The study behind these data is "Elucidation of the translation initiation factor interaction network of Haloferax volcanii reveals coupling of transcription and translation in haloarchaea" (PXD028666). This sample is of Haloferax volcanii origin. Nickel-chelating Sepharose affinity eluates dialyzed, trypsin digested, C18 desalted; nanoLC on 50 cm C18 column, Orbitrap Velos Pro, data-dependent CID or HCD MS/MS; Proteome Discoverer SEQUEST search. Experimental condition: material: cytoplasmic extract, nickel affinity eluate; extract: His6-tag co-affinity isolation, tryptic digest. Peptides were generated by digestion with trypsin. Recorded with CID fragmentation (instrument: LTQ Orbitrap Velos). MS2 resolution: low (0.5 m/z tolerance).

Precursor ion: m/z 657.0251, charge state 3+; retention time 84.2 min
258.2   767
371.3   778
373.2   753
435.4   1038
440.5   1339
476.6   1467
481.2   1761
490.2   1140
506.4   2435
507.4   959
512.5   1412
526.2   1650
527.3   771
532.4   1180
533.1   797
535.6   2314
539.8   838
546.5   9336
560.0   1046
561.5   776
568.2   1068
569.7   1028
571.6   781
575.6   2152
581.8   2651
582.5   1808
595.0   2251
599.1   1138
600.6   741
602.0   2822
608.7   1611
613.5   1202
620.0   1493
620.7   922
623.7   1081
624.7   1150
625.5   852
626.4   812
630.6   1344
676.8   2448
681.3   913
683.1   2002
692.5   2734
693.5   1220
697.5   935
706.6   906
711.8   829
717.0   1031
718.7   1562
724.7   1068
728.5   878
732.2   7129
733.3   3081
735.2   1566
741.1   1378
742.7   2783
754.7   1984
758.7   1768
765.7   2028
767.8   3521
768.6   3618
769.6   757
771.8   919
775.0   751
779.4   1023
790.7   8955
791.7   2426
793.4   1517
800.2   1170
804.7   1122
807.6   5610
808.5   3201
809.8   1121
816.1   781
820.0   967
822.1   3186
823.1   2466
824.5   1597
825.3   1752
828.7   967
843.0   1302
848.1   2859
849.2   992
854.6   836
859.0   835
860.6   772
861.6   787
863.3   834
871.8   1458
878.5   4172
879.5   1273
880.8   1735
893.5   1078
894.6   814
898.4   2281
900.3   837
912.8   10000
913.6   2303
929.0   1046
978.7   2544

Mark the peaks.
435.4 y3 | 490.2 b9^2 | 506.4 y4 | 507.4 y4+i | 546.5 b10^2 | 602.0 y11^2 | 692.5 y6 | 693.5 y6+i | 767.8 b15^2 or b7 | 807.6 y7 | 808.5 y7+i | 860.6 y8-H2O | 861.6 y8-NH3 | 878.5 y8 | 879.5 y8+i | 898.4 b17^2 | 978.7 b9

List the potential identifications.
IVRLVDAPNLADGEAIM[Oxidation]R - 99%

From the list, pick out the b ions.
b9, b10 and b17.

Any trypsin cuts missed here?
Uncut after R3; total 1.

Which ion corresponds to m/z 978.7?
Ion: b9. m/z: 978.7. Corresponds to the first 9 residues (IVRLVDAPN), charge 1+.

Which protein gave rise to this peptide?
DNA repair and recombination protein RadA (radA, Q48328), residues 317 to 334.